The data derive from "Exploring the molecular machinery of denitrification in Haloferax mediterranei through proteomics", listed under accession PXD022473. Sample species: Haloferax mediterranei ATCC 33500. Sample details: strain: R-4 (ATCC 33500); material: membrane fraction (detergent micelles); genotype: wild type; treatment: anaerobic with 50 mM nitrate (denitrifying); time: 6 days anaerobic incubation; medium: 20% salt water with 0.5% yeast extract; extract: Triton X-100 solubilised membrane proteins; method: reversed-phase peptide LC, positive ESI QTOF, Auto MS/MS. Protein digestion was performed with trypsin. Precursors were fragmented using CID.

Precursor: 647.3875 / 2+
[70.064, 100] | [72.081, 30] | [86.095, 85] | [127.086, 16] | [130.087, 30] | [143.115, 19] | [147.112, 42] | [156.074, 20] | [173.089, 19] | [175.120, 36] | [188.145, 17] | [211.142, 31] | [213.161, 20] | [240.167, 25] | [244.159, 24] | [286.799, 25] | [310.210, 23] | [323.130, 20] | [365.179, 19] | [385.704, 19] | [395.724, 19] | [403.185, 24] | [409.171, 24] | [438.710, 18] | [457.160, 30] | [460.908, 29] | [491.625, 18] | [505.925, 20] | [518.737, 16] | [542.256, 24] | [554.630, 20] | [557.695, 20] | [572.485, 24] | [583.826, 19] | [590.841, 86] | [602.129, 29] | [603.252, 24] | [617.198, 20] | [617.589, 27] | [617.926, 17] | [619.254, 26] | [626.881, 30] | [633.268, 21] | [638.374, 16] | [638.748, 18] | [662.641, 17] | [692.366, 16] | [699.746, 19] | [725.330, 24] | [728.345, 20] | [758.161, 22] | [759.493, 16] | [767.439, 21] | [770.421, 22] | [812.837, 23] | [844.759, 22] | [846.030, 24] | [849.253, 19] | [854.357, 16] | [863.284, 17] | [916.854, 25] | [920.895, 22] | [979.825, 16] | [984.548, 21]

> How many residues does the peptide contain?
Number of residues: 11.

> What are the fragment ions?
147.11 y1 | 770.42 y6 | 984.55 y8 | 590.84 y10^2 | 211.14 b2 | 310.21 b3 | 130.09 y1-NH3 | 638.37 p-H2O^2 | 70.06 Imm-P | 72.08 Imm-V | 86.10 Imm-L/I

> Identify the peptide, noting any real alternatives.
LPVTLIHEMIK
Confidence: high
Alternative assignments: none close

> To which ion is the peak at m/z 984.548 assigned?
The ion y8 gives the peak at m/z 984.548; it corresponds to the last 8 residues (TLIHEMIK), charge 1+.

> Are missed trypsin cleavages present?
Missed cleavages: none.

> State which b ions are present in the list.
b2 and b3.

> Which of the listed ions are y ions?
y1, y6, y8 and y10.